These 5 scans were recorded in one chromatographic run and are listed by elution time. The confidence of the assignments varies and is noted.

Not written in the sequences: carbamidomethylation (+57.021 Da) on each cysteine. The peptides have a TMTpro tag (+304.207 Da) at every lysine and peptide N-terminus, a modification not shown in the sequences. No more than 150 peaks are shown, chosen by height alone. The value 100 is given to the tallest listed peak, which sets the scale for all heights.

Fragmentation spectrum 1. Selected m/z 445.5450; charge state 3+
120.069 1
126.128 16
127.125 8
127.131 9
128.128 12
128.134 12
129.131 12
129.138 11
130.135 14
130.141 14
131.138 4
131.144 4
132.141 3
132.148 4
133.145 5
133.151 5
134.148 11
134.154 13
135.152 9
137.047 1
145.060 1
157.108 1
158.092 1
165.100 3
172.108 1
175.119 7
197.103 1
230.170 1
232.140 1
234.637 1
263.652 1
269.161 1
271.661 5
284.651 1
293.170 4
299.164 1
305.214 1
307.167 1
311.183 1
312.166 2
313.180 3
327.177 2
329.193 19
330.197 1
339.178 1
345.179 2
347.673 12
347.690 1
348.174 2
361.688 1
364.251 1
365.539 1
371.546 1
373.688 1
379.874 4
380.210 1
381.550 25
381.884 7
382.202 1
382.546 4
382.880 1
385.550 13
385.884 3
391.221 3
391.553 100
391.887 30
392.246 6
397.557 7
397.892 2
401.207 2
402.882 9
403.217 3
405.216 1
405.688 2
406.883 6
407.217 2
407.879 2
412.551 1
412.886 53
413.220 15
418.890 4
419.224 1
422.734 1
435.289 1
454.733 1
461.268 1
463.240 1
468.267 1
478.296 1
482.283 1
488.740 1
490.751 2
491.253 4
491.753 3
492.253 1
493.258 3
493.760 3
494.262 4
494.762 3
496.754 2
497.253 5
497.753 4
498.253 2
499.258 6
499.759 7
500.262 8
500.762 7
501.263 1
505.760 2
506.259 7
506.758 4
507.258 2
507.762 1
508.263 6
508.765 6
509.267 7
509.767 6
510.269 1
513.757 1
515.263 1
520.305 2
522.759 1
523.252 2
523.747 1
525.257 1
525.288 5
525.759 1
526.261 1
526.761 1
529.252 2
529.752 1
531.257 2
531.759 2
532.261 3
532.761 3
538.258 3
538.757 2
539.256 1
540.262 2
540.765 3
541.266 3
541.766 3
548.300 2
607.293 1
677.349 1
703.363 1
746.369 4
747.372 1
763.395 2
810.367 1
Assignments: 175.119 y1 +R, 232.140 y2 +G, 329.193 y3 +P, 165.100 y3++, 271.661 y5++ +GR, 345.179 y6++ +M[Oxidation], 392.246 b1 +S, 157.108 y1-H2O, 158.092 y1-NH3, 311.183 y3-H2O, 312.166 y3-NH3, 468.267 y4-NH3, 234.637 y4-NH3++, 525.288 y5-NH3, 313.180 y6-CH4SO++, 461.268 b2-H3PO4, 548.300 b3-H3PO4, 454.733 b6-H3PO4++, 364.251 a1, 412.886 p-H3PO4+++, 305.214 intact tag, 126.128 tag reporter, 127.125 tag reporter, 127.131 tag reporter, 128.128 tag reporter, 128.134 tag reporter, 129.131 tag reporter, 129.138 tag reporter, 130.135 tag reporter, 130.141 tag reporter, 131.138 tag reporter, 131.144 tag reporter, 132.141 tag reporter, 132.148 tag reporter, 133.145 tag reporter, 133.151 tag reporter, 134.148 tag reporter, 134.154 tag reporter, 135.152 tag reporter, 330.197 y3 iso1, 413.220 p-H3PO4+++ iso1
First choice: SS[Phospho]SM[Oxidation]GRPGR (0.60); SSS[Phospho]M[Oxidation]GRPGR (0.30)
Positional isomers that this scan does not fully resolve.
Protein: PH and SEC7 domain-containing protein 3 (PSD3, Q9NYI0) | Position in protein: 287-295 | Observed mass: 1333.613 Da

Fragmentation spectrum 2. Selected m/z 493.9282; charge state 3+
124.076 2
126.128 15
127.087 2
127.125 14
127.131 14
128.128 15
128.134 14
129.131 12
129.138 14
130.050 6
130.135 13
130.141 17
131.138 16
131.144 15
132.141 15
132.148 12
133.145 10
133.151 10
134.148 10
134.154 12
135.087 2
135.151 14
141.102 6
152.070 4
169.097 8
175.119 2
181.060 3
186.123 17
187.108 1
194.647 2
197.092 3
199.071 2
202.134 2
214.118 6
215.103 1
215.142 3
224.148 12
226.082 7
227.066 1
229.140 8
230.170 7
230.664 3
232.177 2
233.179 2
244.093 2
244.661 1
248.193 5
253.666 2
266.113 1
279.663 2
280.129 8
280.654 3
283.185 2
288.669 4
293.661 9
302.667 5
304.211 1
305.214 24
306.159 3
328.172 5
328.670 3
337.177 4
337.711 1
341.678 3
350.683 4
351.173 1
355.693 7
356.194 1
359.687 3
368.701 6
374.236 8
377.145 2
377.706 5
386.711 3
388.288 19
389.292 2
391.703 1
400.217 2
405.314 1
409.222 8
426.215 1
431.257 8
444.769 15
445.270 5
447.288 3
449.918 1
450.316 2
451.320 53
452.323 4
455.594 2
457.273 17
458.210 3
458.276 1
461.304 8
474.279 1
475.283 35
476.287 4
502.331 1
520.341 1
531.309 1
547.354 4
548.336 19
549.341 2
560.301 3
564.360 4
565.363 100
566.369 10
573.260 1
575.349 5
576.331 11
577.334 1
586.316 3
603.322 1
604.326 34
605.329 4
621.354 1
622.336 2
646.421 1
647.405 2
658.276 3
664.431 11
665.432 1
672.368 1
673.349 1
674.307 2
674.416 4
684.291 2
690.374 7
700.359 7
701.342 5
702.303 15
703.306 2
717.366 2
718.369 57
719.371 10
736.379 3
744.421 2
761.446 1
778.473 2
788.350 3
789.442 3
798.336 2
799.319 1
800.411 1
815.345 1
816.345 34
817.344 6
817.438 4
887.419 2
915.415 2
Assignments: 451.320 y1 +K, 565.363 y2 +N, 283.185 y2++, 664.431 y3 +V, 778.473 y4 +N, 573.260 b2 +S[Phospho]T, 702.303 b3 +E, 816.345 b4 +N, 915.415 b5 +V, 547.354 y2-H2O, 548.336 y2-NH3, 646.421 y3-H2O, 647.405 y3-NH3, 761.446 y4-NH3, 475.283 b2-H3PO4, 604.326 b3-H3PO4, 684.291 b3-H2O, 718.369 b4-H3PO4, 798.336 b4-H2O, 799.319 b4-NH3, 817.438 b5-H3PO4, 674.307 a3, 788.350 a4, 887.419 a5, 186.123 int. NV-CO, 214.118 int. NV, 226.082 int. EN-H2O, 244.093 int. EN, 305.214 intact tag, 126.128 tag reporter, 127.125 tag reporter, 127.131 tag reporter, 128.128 tag reporter, 128.134 tag reporter, 129.131 tag reporter, 129.138 tag reporter, 130.135 tag reporter, 130.141 tag reporter, 131.138 tag reporter, 131.144 tag reporter, 132.141 tag reporter, 132.148 tag reporter, 133.145 tag reporter, 133.151 tag reporter, 134.148 tag reporter, 134.154 tag reporter, 135.151 tag reporter, 452.323 y1 iso1, 476.287 b2-H3PO4 iso1, 549.341 y2-NH3 iso1, 566.369 y2 iso1, 605.329 b3-H3PO4 iso1, 665.432 y3 iso1, 703.306 b3 iso1, 719.371 b4-H3PO4 iso1, 817.344 b4 iso1
First choice: S[Phospho]TENVNK (0.95)
Chemical formula: C47[13C]14H105N12[15N]4O23P | Intensity explained: 67% | Protein: Rho GTPase-activating protein 12 (ARHGAP12, Q8IWW6) | Position in protein: 103-109 | Observed mass: 1478.763 Da

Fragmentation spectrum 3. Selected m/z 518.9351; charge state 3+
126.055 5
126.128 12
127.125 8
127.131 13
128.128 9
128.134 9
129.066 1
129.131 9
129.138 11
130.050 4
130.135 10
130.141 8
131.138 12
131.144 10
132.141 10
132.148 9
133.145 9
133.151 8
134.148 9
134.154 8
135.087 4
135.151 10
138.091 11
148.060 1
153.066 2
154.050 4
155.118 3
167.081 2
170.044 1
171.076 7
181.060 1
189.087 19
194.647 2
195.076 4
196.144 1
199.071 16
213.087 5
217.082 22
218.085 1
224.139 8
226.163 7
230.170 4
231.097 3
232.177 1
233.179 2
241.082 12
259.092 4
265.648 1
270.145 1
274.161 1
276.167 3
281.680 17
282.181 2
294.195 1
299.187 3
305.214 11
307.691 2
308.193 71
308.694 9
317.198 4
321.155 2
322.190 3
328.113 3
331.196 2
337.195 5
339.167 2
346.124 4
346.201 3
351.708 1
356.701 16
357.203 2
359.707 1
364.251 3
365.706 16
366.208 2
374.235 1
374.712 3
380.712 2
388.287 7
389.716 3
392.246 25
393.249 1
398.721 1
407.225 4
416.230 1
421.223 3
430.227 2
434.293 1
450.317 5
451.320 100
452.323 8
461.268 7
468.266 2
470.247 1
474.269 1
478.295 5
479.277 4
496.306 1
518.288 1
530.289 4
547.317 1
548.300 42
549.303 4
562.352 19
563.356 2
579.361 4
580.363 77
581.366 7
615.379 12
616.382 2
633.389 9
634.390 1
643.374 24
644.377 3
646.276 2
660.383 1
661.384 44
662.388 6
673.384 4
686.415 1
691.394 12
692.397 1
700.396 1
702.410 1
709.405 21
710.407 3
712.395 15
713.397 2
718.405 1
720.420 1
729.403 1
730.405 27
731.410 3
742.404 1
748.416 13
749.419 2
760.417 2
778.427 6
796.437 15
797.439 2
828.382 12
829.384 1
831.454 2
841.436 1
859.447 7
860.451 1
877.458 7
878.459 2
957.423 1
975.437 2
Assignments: 451.320 y1 +K, 226.163 y1++, 580.363 y2 +E, 709.405 y3 +E, 796.437 y4 +S, 398.721 y4++, 392.246 b1 +S, 479.277 b2 +S, 646.276 b3 +S[Phospho], 975.437 b6 +ISE, 434.293 y1-NH3, 562.352 y2-H2O, 281.680 y2-H2O++, 691.394 y3-H2O, 346.201 y3-H2O++, 778.427 y4-H2O, 389.716 y4-H2O++, 461.268 b2-H2O, 548.300 b3-H3PO4, 661.384 b4-H3PO4, 748.416 b5-H3PO4, 828.382 b5-H2O, 877.458 b6-H3PO4, 957.423 b6-H2O, 364.251 a1, 189.087 int. SE-CO, 199.071 int. SE-H2O, 217.082 int. SE, 231.097 int. EE-CO, 241.082 int. EE-H2O, 259.092 int. EE, 328.113 int. SEE-H2O, 346.124 int. SEE, 305.214 intact tag, 126.128 tag reporter, 127.125 tag reporter, 127.131 tag reporter, 128.128 tag reporter, 128.134 tag reporter, 129.131 tag reporter, 129.138 tag reporter, 130.135 tag reporter, 130.141 tag reporter, 131.138 tag reporter, 131.144 tag reporter, 132.141 tag reporter, 132.148 tag reporter, 133.145 tag reporter, 133.151 tag reporter, 134.148 tag reporter, 134.154 tag reporter, 135.151 tag reporter, 218.085 int. SE iso1, 282.181 y2-H2O++ iso1, 393.249 b1 iso1, 452.323 y1 iso1, 549.303 b3-H3PO4 iso1, 563.356 y2-H2O iso1, 581.366 y2 iso1, 662.388 b4-H3PO4 iso1, 692.397 y3-H2O iso1, 710.407 y3 iso1, 749.419 b5-H3PO4 iso1, 797.439 y4 iso1, 829.384 b5-H2O iso1, 878.459 b6-H3PO4 iso1
First choice: SSS[Phospho]ISEEK (0.95)
Chemical formula: C50[13C]14H110N11[15N]4O26P | Intensity explained: 66% | Protein: Apoptotic chromatin condensation inducer in the nucleus (ACIN1, Q9UKV3) | Position in protein: 206-213 | Observed mass: 1553.783 Da

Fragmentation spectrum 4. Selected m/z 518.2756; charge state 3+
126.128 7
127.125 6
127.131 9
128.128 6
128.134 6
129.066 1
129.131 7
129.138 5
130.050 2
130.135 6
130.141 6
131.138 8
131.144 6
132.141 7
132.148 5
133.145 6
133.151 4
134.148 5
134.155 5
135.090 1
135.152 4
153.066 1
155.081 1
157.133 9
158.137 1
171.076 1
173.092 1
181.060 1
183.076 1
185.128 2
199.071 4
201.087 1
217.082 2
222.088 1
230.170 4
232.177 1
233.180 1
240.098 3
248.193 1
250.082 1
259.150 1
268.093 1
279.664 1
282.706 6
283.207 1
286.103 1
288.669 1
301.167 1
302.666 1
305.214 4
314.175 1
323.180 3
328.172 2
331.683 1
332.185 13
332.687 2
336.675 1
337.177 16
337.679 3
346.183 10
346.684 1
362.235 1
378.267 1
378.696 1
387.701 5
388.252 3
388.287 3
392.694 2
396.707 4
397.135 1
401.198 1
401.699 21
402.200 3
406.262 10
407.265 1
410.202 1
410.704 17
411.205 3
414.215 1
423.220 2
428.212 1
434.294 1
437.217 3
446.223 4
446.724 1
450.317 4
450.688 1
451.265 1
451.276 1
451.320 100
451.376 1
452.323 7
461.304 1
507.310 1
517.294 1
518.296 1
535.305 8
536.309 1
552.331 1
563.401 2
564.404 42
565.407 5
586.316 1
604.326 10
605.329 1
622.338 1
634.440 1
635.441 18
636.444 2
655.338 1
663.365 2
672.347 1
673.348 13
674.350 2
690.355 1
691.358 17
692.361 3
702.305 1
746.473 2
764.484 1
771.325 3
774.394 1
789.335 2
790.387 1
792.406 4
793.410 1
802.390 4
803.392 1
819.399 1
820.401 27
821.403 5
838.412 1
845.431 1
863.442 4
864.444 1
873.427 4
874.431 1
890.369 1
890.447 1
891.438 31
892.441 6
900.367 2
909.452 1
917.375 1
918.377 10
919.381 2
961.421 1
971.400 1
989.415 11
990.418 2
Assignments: 451.320 y1 +K, 564.404 y2 +L, 282.706 y2++, 635.441 y3 +A, 764.484 y4 +E, 406.262 b1 +T, 535.305 b2 +E, 702.305 b3 +S[Phospho], 789.335 b4 +S, 918.377 b5 +E, 989.415 b6 +A, 434.294 y1-NH3, 746.473 y4-H2O, 604.326 b3-H3PO4, 691.358 b4-H3PO4, 771.325 b4-H2O, 820.401 b5-H3PO4, 900.367 b5-H2O, 891.438 b6-H3PO4, 971.400 b6-H2O, 378.267 a1, 507.310 a2, 961.421 a6, 157.133 int. AL-CO, 173.092 int. EA-CO, 183.076 int. EA-H2O, 185.128 int. AL, 199.071 int. SE-H2O, 201.087 int. EA, 217.082 int. SE, 305.214 intact tag, 126.128 tag reporter, 127.125 tag reporter, 127.131 tag reporter, 128.128 tag reporter, 128.134 tag reporter, 129.131 tag reporter, 129.138 tag reporter, 130.135 tag reporter, 130.141 tag reporter, 131.138 tag reporter, 131.144 tag reporter, 132.141 tag reporter, 132.148 tag reporter, 133.145 tag reporter, 133.151 tag reporter, 134.148 tag reporter, 134.155 tag reporter, 135.152 tag reporter, 158.137 int. AL-CO iso1, 283.207 y2++ iso1, 407.265 b1 iso1, 452.323 y1 iso1, 536.309 b2 iso1, 565.407 y2 iso1, 605.329 b3-H3PO4 iso1, 636.444 y3 iso1, 692.361 b4-H3PO4 iso1, 821.403 b5-H3PO4 iso1, 892.441 b6-H3PO4 iso1, 919.381 b5 iso1, 990.418 b6 iso1
First choice: TES[Phospho]SEALK (0.95); TESS[Phospho]EALK (0.05)
Positional isomers that this scan does not fully resolve.
Chemical formula: C51[13C]14H112N11[15N]4O25P | Intensity explained: 69% | Protein: Microtubule-associated protein 1A (MAP1A, P78559) | Position in protein: 382-389 | Observed mass: 1551.805 Da

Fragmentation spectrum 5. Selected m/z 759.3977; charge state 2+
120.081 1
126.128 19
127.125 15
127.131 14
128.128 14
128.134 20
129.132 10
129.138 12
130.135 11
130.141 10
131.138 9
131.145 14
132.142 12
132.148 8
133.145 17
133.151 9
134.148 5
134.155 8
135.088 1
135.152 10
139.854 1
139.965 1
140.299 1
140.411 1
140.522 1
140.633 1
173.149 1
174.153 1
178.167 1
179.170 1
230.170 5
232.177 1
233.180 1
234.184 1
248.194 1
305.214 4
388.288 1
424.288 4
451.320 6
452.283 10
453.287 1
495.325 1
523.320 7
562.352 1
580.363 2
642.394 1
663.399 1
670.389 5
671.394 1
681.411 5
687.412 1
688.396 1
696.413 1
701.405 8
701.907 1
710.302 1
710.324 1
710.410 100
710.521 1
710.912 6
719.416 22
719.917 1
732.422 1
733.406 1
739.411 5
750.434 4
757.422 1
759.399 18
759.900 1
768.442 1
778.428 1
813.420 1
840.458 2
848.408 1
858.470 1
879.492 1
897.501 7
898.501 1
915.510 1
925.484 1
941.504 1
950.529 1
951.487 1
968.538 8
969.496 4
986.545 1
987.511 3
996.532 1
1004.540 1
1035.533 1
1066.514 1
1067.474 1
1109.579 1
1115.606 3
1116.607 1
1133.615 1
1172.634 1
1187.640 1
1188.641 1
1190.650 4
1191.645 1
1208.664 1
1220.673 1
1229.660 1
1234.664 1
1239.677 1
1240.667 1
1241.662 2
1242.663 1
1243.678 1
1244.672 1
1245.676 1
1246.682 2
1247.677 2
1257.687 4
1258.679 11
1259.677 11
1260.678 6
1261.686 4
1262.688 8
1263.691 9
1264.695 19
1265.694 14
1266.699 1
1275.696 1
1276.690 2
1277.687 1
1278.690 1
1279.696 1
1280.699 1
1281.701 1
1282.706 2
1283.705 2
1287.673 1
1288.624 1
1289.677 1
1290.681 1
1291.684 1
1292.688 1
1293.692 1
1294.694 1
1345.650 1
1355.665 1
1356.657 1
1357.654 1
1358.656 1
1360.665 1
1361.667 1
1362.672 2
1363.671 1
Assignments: 451.320 y1 +K, 580.363 y2 +E, 681.411 y3 +T, 848.408 y4 +S[Phospho], 1066.514 y6 +AF, 452.283 b1 +F, 523.320 b2 +A, 670.389 b3 +F, 1067.474 b6 +S[Phospho]TE, 562.352 y2-H2O, 663.399 y3-H2O, 750.434 y4-H3PO4, 897.501 y5-H3PO4, 968.538 y6-H3PO4, 739.411 b4-H3PO4, 840.458 b5-H3PO4, 969.496 b6-H3PO4, 424.288 a1, 495.325 a2, 642.394 a3, 710.410 p-H3PO4++, 759.399 p++, 120.081 immonium F, 305.214 intact tag, 126.128 tag reporter, 127.125 tag reporter, 127.131 tag reporter, 128.128 tag reporter, 128.134 tag reporter, 129.132 tag reporter, 129.138 tag reporter, 130.135 tag reporter, 130.141 tag reporter, 131.138 tag reporter, 131.145 tag reporter, 132.142 tag reporter, 132.148 tag reporter, 133.145 tag reporter, 133.151 tag reporter, 134.148 tag reporter, 134.155 tag reporter, 135.152 tag reporter, 453.287 b1 iso1, 671.394 b3 iso1, 710.912 p-H3PO4++ iso1, 759.900 p++ iso1, 898.501 y5-H3PO4 iso1
First choice: FAFS[Phospho]TEK (0.99)
Chemical formula: C55[13C]14H107N10[15N]4O21P | Intensity explained: 68% | Protein: Protein AHNAK2 (AHNAK2, Q8IVF2) | Position in protein: 494-500 | Observed mass: 1516.781 Da

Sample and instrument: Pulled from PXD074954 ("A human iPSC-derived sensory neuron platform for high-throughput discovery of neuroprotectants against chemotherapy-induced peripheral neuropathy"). This sample is of Homo sapiens origin. SDS lysis, reduction/alkylation, methanol/chloroform precipitation, Lys-C/trypsin digestion, Fe-NTA phosphopeptide enrichment, TMTpro 18plex labelling, high-pH reversed-phase fractionation into 24 fractions, LC-MS/MS on Orbitrap Ascend. Sample details: run type: fraction series; extract: Fe-NTA phosphopeptide enrichment; fraction: 11. Digestion enzyme: trypsin. These are HCD spectra acquired on Orbitrap Ascend.